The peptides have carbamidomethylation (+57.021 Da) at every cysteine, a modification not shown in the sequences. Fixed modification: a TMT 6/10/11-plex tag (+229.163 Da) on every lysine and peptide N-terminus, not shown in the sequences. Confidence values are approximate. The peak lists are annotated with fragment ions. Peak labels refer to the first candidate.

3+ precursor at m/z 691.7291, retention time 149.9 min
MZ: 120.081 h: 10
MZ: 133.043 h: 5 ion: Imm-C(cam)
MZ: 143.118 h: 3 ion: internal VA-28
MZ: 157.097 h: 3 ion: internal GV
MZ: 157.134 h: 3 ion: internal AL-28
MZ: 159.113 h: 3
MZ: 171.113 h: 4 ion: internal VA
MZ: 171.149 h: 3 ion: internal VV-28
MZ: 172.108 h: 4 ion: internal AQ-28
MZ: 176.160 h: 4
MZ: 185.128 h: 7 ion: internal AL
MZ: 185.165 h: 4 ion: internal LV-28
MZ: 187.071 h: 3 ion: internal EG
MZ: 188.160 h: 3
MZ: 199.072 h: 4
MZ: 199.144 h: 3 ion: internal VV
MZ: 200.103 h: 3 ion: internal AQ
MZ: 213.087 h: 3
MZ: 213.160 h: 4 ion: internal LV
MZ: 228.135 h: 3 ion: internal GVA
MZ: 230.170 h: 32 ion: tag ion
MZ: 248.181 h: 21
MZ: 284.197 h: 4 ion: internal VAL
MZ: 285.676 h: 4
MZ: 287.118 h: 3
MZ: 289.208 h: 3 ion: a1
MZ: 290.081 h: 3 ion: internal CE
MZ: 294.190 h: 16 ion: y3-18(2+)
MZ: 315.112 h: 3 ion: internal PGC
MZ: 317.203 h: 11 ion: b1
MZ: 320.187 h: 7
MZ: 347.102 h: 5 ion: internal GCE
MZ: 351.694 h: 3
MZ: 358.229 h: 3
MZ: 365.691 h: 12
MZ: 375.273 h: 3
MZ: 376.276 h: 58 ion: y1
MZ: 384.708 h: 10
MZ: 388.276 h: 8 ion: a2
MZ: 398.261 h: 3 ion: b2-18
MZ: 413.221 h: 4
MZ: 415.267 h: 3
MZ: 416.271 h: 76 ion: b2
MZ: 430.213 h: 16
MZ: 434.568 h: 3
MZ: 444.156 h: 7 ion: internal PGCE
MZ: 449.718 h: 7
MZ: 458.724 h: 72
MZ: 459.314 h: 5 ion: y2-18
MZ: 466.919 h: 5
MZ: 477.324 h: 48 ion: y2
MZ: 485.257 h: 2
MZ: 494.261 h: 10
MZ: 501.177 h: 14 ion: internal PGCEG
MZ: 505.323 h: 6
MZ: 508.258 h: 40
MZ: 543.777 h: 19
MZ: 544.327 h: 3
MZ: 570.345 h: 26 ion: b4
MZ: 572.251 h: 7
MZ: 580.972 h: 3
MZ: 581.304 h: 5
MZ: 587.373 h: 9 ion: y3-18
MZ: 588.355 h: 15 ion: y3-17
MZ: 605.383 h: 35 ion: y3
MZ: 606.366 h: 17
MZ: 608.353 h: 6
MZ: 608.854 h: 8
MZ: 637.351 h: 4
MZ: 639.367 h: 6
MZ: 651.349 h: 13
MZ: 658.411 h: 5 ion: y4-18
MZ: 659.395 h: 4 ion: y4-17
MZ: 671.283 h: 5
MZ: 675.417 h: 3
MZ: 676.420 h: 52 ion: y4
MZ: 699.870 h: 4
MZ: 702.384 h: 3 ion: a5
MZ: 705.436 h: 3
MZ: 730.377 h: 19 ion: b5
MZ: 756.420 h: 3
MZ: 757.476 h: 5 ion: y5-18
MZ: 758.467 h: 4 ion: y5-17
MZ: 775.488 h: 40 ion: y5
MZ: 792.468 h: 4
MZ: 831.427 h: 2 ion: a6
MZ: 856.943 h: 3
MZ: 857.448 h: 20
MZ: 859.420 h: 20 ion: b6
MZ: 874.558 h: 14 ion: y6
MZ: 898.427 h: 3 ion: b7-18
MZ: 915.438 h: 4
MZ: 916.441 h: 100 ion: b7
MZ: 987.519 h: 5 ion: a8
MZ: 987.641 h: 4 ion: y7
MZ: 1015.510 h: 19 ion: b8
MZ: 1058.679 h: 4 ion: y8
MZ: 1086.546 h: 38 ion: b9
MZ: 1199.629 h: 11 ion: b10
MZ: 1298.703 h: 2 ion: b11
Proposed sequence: SVPGCEGVALVVAQTK, very high, 99%
Formula: C85[13C]8H159N21[15N]2O27S; Error: -2.5 ppm; Protein's organism: Homo sapiens

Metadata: Taxonomy: Homo sapiens. Sample conditions: material: lung tissue; clinical group: never-smoker lung adenocarcinoma without EGFR or ALK alteration; extract: tryptic peptides, high-pH reversed-phase fraction, global proteome; fraction: 4. Proteins were cut into peptides with trypsin. These are HCD spectra acquired on Q Exactive.